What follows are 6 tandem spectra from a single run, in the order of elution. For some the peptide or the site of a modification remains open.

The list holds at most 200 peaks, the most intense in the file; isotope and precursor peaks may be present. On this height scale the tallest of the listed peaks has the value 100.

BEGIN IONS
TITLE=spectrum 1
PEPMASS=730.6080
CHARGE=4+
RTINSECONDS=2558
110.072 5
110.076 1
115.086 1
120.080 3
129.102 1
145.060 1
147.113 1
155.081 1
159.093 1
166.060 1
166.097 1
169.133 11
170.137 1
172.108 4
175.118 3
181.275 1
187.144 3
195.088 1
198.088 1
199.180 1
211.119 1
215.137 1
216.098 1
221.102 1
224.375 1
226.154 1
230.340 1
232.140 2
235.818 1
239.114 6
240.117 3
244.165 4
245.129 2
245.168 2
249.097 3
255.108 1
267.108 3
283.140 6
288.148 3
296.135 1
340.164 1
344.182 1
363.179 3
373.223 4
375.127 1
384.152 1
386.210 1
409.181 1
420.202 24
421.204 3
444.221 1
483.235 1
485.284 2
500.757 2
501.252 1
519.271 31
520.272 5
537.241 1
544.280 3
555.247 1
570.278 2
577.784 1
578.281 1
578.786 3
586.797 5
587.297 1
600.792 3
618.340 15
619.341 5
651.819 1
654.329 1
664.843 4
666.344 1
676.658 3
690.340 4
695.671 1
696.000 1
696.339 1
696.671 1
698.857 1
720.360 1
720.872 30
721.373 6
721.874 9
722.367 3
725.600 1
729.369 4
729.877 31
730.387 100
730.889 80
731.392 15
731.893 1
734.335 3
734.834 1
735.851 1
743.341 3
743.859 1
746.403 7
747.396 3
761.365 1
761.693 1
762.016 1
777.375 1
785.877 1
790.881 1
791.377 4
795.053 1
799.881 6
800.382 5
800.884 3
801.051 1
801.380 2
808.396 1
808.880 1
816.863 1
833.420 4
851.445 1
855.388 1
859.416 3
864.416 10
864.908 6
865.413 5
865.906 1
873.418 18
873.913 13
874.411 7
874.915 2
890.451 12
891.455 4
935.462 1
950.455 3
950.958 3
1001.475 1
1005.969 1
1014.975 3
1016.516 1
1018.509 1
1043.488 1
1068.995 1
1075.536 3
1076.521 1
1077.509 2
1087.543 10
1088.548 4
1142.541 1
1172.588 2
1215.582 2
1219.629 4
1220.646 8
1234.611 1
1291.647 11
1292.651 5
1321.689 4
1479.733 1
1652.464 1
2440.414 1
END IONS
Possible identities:
1. ATERRMPGQC[+57.0215]SVLLFPGQGSQVVGMGR as its M+1 isotope (confidence 0.75)
2. ATERRMPGQ[+0.9840]C[+57.0215]SVLLFPGQGSQVVGMGR (confidence 0.10)
Annotated peaks (first sequence):
y1	175.118
y2	232.140
y3	363.179
y4	420.202
y5	519.271
y6	618.340
y7	746.403
y8	833.420
y9	890.451
y10	1018.509
y11	1075.536
y12	1172.588
y12 2+	586.797
y21 2+	1087.543
b13 2+	743.859
y9-NH3	873.418
y10-NH3	1001.475
y10-H2O 2+	500.757
y10-NH3 2+	501.252
y12-H2O 2+	577.784
y12-NH3 2+	578.281
y13-NH3 2+	651.819
b2-H2O	155.081
b21-NH3 2+	1142.541
internal GS	145.060
internal SQ-H2O	198.088
internal SQ	216.098
internal FP	245.129
internal PGQ	283.140
internal RM	288.148
internal PGQG	340.164
immonium F	120.080
y4 isotope	421.204
y5 isotope	520.272
y12-NH3 2+ isotope	578.786
y12 2+ isotope	587.297
y6 isotope	619.341
y9 isotope	891.455

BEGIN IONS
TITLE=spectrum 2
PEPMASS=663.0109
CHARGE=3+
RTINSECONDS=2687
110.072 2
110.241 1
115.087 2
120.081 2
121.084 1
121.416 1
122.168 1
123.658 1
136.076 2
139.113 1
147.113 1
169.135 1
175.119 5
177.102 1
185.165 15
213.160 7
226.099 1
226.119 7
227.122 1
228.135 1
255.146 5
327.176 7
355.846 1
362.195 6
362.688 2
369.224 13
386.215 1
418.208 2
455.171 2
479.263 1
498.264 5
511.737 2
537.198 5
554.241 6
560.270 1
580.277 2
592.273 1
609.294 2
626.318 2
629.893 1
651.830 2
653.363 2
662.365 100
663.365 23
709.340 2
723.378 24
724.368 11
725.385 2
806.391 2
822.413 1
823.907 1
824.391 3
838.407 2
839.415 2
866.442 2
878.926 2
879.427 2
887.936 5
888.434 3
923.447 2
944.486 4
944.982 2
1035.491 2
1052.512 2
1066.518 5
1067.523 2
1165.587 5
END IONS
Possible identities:
1. VLQ[+0.9840]TLEHVDLDPQEPPR (confidence 0.99)
Modifications: deamidation on Q3 | Elemental formula: C87H139N23O30 | Precursor mass error: +2.5 ppm | Order taken from the database: Q3-E6, D9-L10
Annotated peaks:
y1	175.119
y3	369.224
y4	498.264
y5	626.318
y6	723.378
y6 2+	362.195
y7	838.407
y9	1066.518
y10	1165.587
y11 2+	651.830
y15 2+	887.936
y16 2+	944.486
b2	213.160
y2-NH3	255.146
y5-NH3	609.294
y15-H2O 2+	878.926
a2	185.165
internal PQ	226.119
internal LEHV	479.263
immonium H	110.072
internal PQ isotope	227.122
y7 isotope	839.415
y15-H2O 2+ isotope	879.427
y15 2+ isotope	888.434
y16 2+ isotope	944.982
y9 isotope	1067.523

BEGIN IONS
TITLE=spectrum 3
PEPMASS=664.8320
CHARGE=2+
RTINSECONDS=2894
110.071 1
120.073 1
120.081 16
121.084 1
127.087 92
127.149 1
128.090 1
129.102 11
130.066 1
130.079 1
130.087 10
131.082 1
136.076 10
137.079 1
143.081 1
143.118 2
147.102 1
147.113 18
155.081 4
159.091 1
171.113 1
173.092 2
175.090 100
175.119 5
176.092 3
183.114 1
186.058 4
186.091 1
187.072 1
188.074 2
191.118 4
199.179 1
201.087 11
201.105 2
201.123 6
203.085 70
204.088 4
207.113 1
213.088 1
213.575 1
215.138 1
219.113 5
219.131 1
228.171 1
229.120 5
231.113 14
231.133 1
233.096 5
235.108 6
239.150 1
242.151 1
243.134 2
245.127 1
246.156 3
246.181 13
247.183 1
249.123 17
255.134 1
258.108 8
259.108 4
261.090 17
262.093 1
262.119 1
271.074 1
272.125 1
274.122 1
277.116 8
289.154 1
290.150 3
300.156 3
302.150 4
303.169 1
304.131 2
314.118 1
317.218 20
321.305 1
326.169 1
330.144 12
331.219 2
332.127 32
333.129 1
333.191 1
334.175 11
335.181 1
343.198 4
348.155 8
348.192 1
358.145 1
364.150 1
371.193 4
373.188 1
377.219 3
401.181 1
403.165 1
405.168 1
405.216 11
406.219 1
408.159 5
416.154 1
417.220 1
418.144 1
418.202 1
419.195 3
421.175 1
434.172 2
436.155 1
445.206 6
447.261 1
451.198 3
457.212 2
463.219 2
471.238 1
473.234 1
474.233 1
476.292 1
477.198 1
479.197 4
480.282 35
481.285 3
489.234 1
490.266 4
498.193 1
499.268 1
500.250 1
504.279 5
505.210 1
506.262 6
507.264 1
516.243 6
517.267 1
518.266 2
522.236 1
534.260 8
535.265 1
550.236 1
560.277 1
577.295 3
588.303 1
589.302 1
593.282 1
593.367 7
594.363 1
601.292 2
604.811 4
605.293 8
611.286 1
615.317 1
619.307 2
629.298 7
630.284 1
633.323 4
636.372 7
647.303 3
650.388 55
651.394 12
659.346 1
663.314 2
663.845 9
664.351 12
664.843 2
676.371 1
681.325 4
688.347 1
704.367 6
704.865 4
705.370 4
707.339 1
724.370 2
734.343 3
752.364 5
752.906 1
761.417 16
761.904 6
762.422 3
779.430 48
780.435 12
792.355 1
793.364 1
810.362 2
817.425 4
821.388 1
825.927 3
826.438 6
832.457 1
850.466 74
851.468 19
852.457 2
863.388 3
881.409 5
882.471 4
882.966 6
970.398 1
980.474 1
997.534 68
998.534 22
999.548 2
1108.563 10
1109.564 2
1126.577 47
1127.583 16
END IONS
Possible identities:
1. AMEFAEGLYAVK (confidence 0.99)
Modifications: none | Elemental formula: C61H93N13O18S | Precursor mass error: +0.9 ppm | Order taken from the database: A1-M2
Annotated peaks:
y1	147.113
y2	246.181
y3	317.218
y4	480.282
y5	593.367
y6	650.388
y7	779.430
y8	850.466
y9	997.534
y9 2+	499.268
y10	1126.577
b2	203.085
b3	332.127
b4	479.197
b5	550.236
y1-H2O	129.102
y1-NH3	130.087
y2-H2O	228.171
y7-H2O	761.417
y8-H2O	832.457
y8-NH3 2+	417.220
y9-H2O 2+	490.266
y10-H2O	1108.563
b3-H2O	314.118
a2	175.090
a3	304.131
a4	451.198
a5	522.236
internal GL-CO	143.118
internal GL	171.113
internal AE-CO	173.092
internal EG	187.072
internal FA-CO	191.118
internal AE	201.087
internal YA-CO	207.113
internal FA	219.113
internal ME-CO	233.096
internal YA	235.108
internal EF-CO	249.123
internal AEG	258.108
internal EF-H2O	259.108
internal ME	261.090
internal EF	277.116
internal EGL	300.156
internal EFA-H2O	330.144
internal GLY	334.175
internal EFA	348.155
internal LYA	348.192
internal AEGL	371.193
internal GLYA	405.216
internal MEF	408.159
internal LYAV	447.261
internal EGLY	463.219
internal EFAE	477.198
immonium F	120.081
immonium Y	136.076
immonium F isotope	121.084
immonium Y isotope	137.079
a2 isotope	176.092
b2 isotope	204.088
y2 isotope	247.183
internal ME isotope	262.093
b3 isotope	333.129
internal GLY isotope	335.181
internal GLYA isotope	406.219
y4 isotope	481.285
y6 isotope	651.394
y7-H2O isotope	762.422
y7 isotope	780.435
y8 isotope	851.468
y9 isotope	998.534
y10-H2O isotope	1109.564
y10 isotope	1127.583

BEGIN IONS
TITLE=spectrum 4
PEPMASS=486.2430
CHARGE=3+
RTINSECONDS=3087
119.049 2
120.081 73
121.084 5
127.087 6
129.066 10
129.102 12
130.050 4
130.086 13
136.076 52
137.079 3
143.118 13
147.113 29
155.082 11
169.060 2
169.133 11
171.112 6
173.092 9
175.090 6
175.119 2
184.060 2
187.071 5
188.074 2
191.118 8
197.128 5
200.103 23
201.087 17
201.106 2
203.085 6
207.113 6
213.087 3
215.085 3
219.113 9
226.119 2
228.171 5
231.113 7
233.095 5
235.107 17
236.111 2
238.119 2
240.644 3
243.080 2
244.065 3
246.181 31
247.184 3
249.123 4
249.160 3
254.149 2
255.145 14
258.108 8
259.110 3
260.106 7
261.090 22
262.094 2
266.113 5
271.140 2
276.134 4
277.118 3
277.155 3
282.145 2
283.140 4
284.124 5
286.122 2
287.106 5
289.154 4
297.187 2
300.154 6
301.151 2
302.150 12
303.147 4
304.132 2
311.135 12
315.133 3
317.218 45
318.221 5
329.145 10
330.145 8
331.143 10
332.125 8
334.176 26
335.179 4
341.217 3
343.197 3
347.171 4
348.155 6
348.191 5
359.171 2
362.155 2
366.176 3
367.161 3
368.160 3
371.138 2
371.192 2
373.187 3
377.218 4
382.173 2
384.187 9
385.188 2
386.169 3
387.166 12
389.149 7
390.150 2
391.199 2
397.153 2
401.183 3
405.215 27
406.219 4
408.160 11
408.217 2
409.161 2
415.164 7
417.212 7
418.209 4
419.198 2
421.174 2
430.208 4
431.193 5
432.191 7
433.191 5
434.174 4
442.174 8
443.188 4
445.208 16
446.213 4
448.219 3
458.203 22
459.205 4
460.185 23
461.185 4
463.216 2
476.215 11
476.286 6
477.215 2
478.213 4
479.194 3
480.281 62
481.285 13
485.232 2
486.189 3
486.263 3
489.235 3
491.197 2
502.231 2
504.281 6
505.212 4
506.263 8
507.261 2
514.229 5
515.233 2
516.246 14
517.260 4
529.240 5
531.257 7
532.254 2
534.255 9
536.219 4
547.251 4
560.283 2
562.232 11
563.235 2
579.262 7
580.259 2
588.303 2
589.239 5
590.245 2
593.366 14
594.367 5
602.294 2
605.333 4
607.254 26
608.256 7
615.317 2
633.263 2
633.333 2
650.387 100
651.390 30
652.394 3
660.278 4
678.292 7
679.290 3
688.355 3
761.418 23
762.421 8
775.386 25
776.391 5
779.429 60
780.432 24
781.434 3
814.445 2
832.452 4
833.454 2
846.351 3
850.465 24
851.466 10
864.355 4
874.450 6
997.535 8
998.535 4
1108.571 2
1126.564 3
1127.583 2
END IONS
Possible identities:
1. AGAMEFAEGLYAVK (confidence 0.99)
Modifications: none | Elemental formula: C66H101N15O20S | Precursor mass error: +0.3 ppm | Order taken from the database: A1-G2
Annotated peaks:
y1	147.113
y2	246.181
y3	317.218
y4	480.281
y4 2+	240.644
y5	593.366
y5 2+	297.187
y6	650.387
y7	779.429
y8	850.465
y9	997.535
b2	129.066
b3	200.103
b4	331.143
b5	460.185
b6	607.254
b7	678.292
b9	864.355
y1-H2O	129.102
y1-NH3	130.086
y2-H2O	228.171
y7-H2O	761.418
y8-H2O	832.452
y10-H2O	1108.571
b5-H2O	442.174
b6-H2O	589.239
b7-H2O	660.278
b9-H2O	846.351
a4	303.147
a5	432.191
a6	579.262
internal GL-CO	143.118
internal EG-H2O	169.060
internal GL	171.112
internal AE-CO	173.092
internal AM-CO	175.090
internal EG	187.071
internal FA-CO	191.118
internal AE	201.087
internal AM	203.085
internal YA-CO	207.113
internal FA	219.113
internal ME-CO	233.095
internal YA	235.107
internal ME-H2O	243.080
internal EF-CO	249.123
internal LY-CO	249.160
internal AEG	258.108
internal EF-H2O	259.110
internal GAM	260.106
internal ME	261.090
internal EF	277.118
internal LY	277.155
internal EGL-H2O	282.145
internal EGL	300.154
internal EFA-H2O	330.145
internal AME	332.125
internal GLY	334.176
internal EFA	348.155
internal LYA	348.191
internal AEGL	371.192
internal GAME	389.149
internal MEF-H2O	390.150
internal GLYA	405.215
internal MEF	408.160
internal EGLY	463.216
internal AMEF	479.194
immonium F	120.081
immonium Y	136.076
immonium F isotope	121.084
immonium Y isotope	137.079
b3 isotope	201.106
internal YA isotope	236.111
y2 isotope	247.184
internal ME isotope	262.094
y3 isotope	318.221
internal GLY isotope	335.179
internal GLYA isotope	406.219
internal MEF isotope	409.161
b5 isotope	461.185
y4 isotope	481.285
a6 isotope	580.259
b6-H2O isotope	590.245
y5 isotope	594.367
b6 isotope	608.256
y6 isotope	651.390
y6 2nd isotope	652.394
b7 isotope	679.290
y7-H2O isotope	762.421
y7 isotope	780.432
y7 2nd isotope	781.434
y8-H2O isotope	833.454
y8 isotope	851.466
y9 isotope	998.535

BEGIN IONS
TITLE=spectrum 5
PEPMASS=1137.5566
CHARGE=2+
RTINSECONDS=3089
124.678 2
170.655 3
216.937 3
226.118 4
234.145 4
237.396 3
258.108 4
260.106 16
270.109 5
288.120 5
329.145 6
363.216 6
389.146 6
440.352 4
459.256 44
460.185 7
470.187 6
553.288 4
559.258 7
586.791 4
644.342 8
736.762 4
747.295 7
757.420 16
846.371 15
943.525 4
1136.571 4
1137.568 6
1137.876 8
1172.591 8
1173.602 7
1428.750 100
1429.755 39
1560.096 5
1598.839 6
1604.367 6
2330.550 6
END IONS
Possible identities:
1. MQEASEAVPSGMLSVLGQPQSK (confidence 0.99)
Modifications: none | Elemental formula: C95H160N26O34S2 | Precursor mass error: -2.0 ppm | Order taken from the database: M1-Q2, S5-E6, P9-L13, S14-V15, G17-Q18, P19-Q20, S21-K22
Annotated peaks:
y2	234.145
y4	459.256
y6	644.342
y7	757.420
y9	943.525
y14	1428.750
y16	1598.839
b2	260.106
b3	389.146
b4	460.185
b7	747.295
b8	846.371
internal QP	226.118
internal QE	258.108
internal EAS-H2O	270.109
internal EAS	288.120
internal QEA	329.145
y14 isotope	1429.755

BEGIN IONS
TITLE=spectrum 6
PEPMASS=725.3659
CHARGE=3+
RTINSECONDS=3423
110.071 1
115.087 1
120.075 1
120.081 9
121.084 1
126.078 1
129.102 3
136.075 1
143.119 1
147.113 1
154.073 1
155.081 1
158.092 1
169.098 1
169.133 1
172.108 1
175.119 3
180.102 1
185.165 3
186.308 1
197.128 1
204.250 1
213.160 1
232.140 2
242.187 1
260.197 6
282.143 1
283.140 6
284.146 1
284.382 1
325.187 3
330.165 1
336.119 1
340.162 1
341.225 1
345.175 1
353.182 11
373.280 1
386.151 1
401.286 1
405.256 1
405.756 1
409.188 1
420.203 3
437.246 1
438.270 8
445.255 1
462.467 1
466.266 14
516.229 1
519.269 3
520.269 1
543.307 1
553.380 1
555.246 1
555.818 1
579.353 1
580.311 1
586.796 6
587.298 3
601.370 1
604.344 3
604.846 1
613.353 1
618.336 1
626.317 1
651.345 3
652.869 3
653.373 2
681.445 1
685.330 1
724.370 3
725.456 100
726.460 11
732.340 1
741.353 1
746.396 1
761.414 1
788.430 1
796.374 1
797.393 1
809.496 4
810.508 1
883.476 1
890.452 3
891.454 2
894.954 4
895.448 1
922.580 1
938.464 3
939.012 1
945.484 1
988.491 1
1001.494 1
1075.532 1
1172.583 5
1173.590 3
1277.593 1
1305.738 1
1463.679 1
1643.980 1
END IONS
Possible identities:
1. PGQC[+57.0215]SVLLFPGQGSQVVGMGR (confidence 0.99)
Modifications: carbamidomethylation on C4 | Elemental formula: C93H152N28O28S2 | Precursor mass error: -0.6 ppm | Order taken from the database: P1-G2, C4-F9, G11-Q12, G13-S14, G18-M19
Annotated peaks:
y1	175.119
y2	232.140
y4	420.203
y5	519.269
y6	618.336
y7	746.396
y9	890.452
y11	1075.532
y12	1172.583
y12 2+	586.796
b2	155.081
b3	283.140
y1-NH3	158.092
internal PGQG	340.162
immonium F	120.081
immonium F isotope	121.084
b3 isotope	284.146
y5 isotope	520.269
y12 2+ isotope	587.298
y9 isotope	891.454
y12 isotope	1173.590

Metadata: Organism(s): Homo sapiens. The fragmentation method was HCD.